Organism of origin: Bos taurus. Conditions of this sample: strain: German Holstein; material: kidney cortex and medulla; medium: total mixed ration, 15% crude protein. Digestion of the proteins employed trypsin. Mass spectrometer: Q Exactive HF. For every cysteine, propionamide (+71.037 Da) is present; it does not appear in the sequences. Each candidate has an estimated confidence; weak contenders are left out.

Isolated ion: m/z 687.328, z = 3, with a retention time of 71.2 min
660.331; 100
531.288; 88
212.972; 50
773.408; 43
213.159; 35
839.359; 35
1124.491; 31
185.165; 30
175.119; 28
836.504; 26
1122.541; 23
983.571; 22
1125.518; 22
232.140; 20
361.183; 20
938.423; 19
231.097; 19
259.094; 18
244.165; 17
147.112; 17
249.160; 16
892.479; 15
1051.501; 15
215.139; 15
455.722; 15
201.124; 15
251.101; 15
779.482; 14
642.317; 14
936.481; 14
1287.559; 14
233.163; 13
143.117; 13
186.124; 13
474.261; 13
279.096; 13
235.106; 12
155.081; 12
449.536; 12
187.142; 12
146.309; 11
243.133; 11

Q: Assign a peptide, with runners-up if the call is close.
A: GKEM(+15.99)VDYVADYLEGIEGR - near certain

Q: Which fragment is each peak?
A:
| m/z | ion |
|---|---|
| 175.12 | y1 |
| 232.14 | y2 |
| 361.18 | y3 |
| 474.26 | y4 |
| 531.29 | y5 |
| 660.33 | y6 |
| 773.41 | y7 |
| 936.48 | y8 |
| 1051.50 | y9 |
| 1122.54 | y10 |
| 186.12 | b2 |
| 839.36 | b7 |
| 938.42 | b8 |
| 1124.49 | b10 |
| 1287.56 | b11 |
| 642.32 | y6-18 |
| 215.14 | LE-28 internal |
| 243.13 | LE internal |
| 251.10 | DY-28 internal |
| 279.10 | DY internal |

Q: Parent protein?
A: Aromatic-L-amino-acid decarboxylase (DDC, P27718), residues 10 to 27.

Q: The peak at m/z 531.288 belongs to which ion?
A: m/z 531.288 is due to y5, that is, the last 5 residues (GIEGR), charge 1+.

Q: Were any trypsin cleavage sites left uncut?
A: n = 1; after K2.

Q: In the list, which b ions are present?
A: b2, b7, b8, b10 and b11.